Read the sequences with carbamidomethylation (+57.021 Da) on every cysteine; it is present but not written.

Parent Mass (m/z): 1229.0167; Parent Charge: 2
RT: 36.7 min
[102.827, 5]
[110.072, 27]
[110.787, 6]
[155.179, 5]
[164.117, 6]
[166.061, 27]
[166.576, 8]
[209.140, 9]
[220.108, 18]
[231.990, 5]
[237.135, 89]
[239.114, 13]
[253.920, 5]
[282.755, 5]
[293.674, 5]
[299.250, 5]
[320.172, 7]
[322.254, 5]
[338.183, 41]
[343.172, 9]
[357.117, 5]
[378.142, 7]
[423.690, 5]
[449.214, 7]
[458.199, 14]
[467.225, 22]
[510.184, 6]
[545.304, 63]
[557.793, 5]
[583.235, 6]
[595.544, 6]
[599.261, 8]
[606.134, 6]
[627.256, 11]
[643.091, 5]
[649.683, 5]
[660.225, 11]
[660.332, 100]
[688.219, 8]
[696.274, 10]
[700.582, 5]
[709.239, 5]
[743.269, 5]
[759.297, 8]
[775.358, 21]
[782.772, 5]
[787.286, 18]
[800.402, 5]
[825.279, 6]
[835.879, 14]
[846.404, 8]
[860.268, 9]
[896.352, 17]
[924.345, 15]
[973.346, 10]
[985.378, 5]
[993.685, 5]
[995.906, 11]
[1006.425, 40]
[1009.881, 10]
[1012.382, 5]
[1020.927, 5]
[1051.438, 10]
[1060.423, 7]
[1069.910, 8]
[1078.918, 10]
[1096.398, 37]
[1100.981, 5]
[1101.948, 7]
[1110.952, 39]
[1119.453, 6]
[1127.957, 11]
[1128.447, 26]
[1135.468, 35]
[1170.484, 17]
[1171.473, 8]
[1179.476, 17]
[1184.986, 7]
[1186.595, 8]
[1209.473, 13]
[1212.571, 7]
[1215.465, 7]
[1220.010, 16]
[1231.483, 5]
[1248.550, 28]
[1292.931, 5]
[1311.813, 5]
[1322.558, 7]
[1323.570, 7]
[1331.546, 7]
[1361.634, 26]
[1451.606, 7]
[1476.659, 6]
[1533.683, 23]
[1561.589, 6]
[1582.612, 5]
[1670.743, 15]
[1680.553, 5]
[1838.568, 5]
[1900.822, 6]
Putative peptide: VHTECCHGDLLECADDRADLA
ID confidence: confident
Formula: C97H153N31O38S3 | Calculated mass: 2456.0155 Da | Error: +1.4 ppm | Source protein: Albumin (ALB, P02768) | Location: 265-285 | Neutral mass: 2456.019 Da | Order not shown by the fragments: C13-A14, R17-D19, L20-A21
Fragment annotation: {"110.07": "imm(H)", "209.14": "a2", "237.14": "b2", "239.11": "internal HT", "320.17": "b3-H2O", "338.18": "b3", "343.17": "internal DRA", "449.21": "b4-H2O", "458.20": "internal ADDR", "467.23": "b4", "545.30": "y5", "599.26": "a5", "627.26": "b5", "660.33": "y6", "775.36": "y7", "787.29": "b6", "835.88": "y15++", "896.35": "a7", "924.35": "b7", "995.91": "y17++", "1006.43": "y9", "1060.42": "y18++", "1096.40": "b9", "1101.95": "y19-H2O++", "1110.95": "y19++", "1127.96": "b19++", "1135.47": "y10", "1170.48": "y20-H2O++", "1179.48": "y20++", "1209.47": "b10", "1220.01": "p-H2O++", "1248.55": "y11", "1322.56": "b11", "1323.57": "b11 isotope", "1361.63": "y12", "1451.61": "b12", "1476.66": "y13", "1533.68": "y14", "1670.74": "y15"}

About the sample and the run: The material is from Homo sapiens. Sample details: clinical group: histologically normal; time: adult; material: kidney; extract: basic reversed-phase peptide fractionation; method: basic reversed-phase fractionation, LTQ Orbitrap Velos; fraction: 11. Fragmentation method: HCD.